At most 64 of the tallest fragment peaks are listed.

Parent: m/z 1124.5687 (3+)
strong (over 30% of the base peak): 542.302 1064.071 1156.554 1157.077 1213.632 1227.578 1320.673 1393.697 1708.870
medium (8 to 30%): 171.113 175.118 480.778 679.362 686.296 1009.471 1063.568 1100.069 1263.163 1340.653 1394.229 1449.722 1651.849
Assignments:
| m/z | ion |
|---|---|
| 171.11 | b2 |
| 175.12 | y1 |
| 542.30 | y6 |
| 679.36 | y7 |
| 1009.47 | y10 |
| 1064.07 | b20-18(2+) |
| 1100.07 | b21-17(2+) |
| 1156.55 | y11 |
| 1227.58 | y12 |
| 1340.65 | y13 |
| 1393.70 | y26(2+) |
| 1651.85 | y16 |
| 1708.87 | y17 |
Peptide: AVEGTQFDVLNDVFKGPTLIAFSNEHPGAAAR - 90%
Formula: C151H231N41O47
Theoretical neutral mass: 3370.6946 Da
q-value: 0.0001
Source protein: Large ribosomal subunit protein uL10 (rplJ, Q9HWC7)
Position in protein: 63-94
Organism: Pseudomonas aeruginosa

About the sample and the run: Taxon: Pseudomonas aeruginosa PAO1. Recorded for this sample: material: cells; medium: M9 minimal medium; time: 16 h (mid-log phase). The proteins were cleaved with trypsin. Analysis was carried out on Q Exactive.